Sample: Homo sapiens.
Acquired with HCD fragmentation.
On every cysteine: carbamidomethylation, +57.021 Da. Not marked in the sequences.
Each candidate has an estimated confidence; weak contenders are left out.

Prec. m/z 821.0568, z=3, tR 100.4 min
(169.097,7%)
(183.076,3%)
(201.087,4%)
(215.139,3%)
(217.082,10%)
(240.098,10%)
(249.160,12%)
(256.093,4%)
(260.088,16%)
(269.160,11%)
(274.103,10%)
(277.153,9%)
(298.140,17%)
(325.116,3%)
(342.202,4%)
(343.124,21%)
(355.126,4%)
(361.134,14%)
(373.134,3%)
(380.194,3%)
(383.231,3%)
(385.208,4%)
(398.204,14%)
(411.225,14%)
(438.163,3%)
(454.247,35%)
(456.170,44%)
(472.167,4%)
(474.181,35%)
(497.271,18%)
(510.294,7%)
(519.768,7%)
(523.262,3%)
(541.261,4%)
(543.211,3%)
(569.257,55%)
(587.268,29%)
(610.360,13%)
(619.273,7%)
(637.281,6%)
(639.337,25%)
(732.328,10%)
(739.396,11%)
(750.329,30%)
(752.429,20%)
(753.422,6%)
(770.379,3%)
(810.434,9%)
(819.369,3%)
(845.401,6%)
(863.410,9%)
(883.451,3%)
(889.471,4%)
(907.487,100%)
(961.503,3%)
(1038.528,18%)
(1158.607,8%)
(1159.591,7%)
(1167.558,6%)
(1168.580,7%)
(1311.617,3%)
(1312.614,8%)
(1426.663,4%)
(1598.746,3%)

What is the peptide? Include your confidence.
[+42.0106]-ASGDTLYIATDGSEMPAEIVELH
Confidence: almost certain

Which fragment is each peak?
y2 269.16
y3 398.20
y4 497.27
y5 610.36
y6 739.40
y7 810.43
y8 907.49
y8²⁺ 454.25
y9 1038.53
y9²⁺ 519.77
y10 1167.56
y12 1311.62
y13 1426.66
y15 1598.75
b2 201.09
b4 373.13
b5 474.18
b6 587.27
b7 750.33
b8 863.41
y3-H2O 380.19
y8-H2O 889.47
b2-H2O 183.08
b3-H2O 240.10
b4-H2O 355.13
b5-H2O 456.17
b6-H2O 569.26
b8-H2O 845.40
int(PA) 169.10
int(TL) 215.14
int(DT) 217.08
int(LY-CO) 249.16
int(GDT-H2O) 256.09
int(SGD) 260.09
int(GDT) 274.10
int(LY) 277.15
int(PAE) 298.14
int(EIV) 342.20
int(SGDT) 361.13
int(PAEI) 411.23
int(PAEIV) 510.29
int(PAEIVE) 639.34

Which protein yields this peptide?
Transcriptional repressor protein YY1 (YY1, P25490), residues 2 to 24.

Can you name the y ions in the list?
y2, y3, y4, y5, y6, y7, y8, y9, y10, y12, y13 and y15.

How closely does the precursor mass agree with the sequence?
Against the calculated m/z of 821.0528, the error is +4.8 ppm.

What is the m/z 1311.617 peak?
The ion y12 accounts for m/z 1311.617: the last 12 residues (GSEMPAEIVELH), charge 1+.